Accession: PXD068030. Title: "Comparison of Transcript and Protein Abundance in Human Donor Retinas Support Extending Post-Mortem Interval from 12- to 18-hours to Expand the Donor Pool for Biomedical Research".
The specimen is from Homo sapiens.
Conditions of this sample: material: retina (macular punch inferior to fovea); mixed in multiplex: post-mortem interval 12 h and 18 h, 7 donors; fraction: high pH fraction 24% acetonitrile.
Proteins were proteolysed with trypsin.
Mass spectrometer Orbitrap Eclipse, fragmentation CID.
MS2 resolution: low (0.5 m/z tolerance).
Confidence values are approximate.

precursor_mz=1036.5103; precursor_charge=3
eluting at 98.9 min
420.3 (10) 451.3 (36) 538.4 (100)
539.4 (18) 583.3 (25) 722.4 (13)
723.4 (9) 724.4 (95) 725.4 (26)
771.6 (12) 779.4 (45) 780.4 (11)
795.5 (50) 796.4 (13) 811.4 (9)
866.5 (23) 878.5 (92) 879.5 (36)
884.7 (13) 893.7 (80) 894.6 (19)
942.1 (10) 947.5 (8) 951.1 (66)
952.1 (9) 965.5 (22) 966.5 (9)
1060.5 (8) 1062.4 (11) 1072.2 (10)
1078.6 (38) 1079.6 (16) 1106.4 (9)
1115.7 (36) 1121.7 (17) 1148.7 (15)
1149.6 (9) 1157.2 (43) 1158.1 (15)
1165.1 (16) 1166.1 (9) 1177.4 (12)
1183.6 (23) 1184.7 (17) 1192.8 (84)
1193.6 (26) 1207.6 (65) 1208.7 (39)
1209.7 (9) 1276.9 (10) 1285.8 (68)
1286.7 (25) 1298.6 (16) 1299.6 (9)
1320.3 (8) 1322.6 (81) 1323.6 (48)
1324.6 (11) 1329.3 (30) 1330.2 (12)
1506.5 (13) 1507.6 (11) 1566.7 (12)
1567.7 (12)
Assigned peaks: {"451.3": "y1", "538.4": "y2", "724.4": "y3", "795.5": "y4", "866.5": "y5", "1183.6": "y7", "1298.6": "y8", "771.6": "y10^2", "893.7": "y12^2", "951.1": "y13^2", "1072.2": "y15^2", "1115.7": "y16^2", "1165.1": "y17^2", "420.3": "b1", "583.3": "b2", "779.4": "b4", "878.5": "b5", "965.5": "b6", "1078.6": "b7", "1207.6": "b8", "1322.6": "b9", "1566.7": "b11", "1121.7": "b16^2", "1157.2": "b17^2", "1192.8": "b18^2", "1285.8": "b19^2", "1329.3": "b20^2", "942.1": "y13-18^2", "947.5": "b6-18", "1320.3": "b20-18^2", "539.4": "y2 iso1", "725.4": "y3 iso1", "780.4": "b4 iso1", "796.4": "y4 iso1", "879.5": "b5 iso1", "966.5": "b6 iso1", "1079.6": "b7 iso1", "1184.7": "y7 iso1", "1208.7": "b8 iso1", "1299.6": "y8 iso1", "1323.6": "b9 iso1", "1567.7": "b11 iso1"}
Putative peptide: (tmtpro)-DYPVVSIEDPFDQDDW(ox)AAWSK(tmtpro)
Estimated confidence: likely, 70%
Runners-up: another sequence or form [long shot, 30%]
Measured neutral mass: 3106.509 Da